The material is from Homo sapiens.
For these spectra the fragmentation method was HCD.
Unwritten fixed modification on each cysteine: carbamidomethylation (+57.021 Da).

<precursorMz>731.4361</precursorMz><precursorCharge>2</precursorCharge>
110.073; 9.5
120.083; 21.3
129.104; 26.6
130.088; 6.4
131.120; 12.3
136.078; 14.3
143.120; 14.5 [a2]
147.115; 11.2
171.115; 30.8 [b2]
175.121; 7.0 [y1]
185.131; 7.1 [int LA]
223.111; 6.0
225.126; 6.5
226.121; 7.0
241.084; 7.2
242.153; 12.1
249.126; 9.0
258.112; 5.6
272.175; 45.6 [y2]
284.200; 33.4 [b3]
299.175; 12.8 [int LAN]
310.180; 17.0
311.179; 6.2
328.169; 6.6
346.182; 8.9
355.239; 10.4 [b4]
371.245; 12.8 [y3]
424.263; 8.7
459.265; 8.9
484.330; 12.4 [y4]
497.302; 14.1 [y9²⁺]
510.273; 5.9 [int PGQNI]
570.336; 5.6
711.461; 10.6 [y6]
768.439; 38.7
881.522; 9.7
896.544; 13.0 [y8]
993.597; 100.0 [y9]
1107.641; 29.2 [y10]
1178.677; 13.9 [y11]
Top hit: AVLANPGQNILVPR, firm, 99%
Modifications: none
Chemical formula: C65H112N20O18
Theoretical neutral mass: 1460.8463 Da
Protein's organism: Homo sapiens
Measured neutral mass: 1460.858 Da
Residues the ladder does not order: A1-V2, G7-Q8, N9-I10